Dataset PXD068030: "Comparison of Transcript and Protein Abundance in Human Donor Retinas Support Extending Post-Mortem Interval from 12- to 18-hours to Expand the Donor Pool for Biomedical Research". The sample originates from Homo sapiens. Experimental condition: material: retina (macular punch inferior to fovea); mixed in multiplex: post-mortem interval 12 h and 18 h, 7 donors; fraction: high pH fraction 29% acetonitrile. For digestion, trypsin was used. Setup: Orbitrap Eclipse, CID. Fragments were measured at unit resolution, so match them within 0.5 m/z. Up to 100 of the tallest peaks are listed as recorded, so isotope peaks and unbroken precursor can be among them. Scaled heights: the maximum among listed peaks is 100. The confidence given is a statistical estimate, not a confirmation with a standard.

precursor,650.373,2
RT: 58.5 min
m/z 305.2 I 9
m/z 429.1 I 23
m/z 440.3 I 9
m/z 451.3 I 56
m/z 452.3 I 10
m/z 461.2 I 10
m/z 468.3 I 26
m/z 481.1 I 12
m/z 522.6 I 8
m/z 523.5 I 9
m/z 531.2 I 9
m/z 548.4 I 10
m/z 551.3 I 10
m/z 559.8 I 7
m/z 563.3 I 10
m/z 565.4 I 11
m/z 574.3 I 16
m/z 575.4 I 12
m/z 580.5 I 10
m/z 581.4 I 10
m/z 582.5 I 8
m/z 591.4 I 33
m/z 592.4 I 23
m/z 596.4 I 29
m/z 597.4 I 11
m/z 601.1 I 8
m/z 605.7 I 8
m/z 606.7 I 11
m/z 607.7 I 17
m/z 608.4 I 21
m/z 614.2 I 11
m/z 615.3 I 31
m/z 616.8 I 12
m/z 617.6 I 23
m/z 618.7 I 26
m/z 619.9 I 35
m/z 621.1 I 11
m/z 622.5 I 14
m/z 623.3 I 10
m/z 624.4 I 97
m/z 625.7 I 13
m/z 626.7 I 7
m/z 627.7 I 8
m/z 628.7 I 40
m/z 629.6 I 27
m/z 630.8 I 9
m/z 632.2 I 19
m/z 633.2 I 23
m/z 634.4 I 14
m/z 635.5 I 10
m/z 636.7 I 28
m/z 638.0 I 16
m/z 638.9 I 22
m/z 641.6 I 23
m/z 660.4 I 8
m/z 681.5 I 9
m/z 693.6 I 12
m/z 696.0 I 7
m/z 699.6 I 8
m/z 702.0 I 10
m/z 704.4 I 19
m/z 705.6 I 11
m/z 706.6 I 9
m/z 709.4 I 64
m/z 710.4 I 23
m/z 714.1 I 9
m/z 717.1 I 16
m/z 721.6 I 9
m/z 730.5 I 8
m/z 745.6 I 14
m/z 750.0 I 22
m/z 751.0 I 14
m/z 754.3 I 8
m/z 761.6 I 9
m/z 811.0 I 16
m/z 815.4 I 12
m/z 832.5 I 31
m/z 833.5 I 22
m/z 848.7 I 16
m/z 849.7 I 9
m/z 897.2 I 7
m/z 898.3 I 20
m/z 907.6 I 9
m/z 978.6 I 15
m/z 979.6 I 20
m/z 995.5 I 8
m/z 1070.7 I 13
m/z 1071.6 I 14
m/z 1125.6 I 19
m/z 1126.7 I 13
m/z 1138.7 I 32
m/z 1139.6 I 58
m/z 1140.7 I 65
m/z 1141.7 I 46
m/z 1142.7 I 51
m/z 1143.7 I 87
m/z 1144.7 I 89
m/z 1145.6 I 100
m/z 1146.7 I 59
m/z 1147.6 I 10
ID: [TMTpro]-YQLPTAFR, probability 0.85 or another sequence or form, probability 0.15
PTMs: a TMTpro tag on the N-terminus
Bonds covered: 6 of 7
Protein: Xaa-Arg dipeptidase (PM20D2, Q8IYS1)
Organism: Homo sapiens
Specificity: one end was not made by the enzyme
Peak assignments: 709.4 b3, 591.4 y5, 832.5 y7, 596.4 b2, 468.3 b1, 641.6 precursor-H2O++, 710.4 b3 M+1, 1125.6 b7, 704.4 y6, 978.6 b6, 1126.7 b7 M+1, 597.4 b2 M+1, 705.6 y6 M+1, 305.2 y2-NH3, 907.6 b5, 440.3 a1, 681.5 a3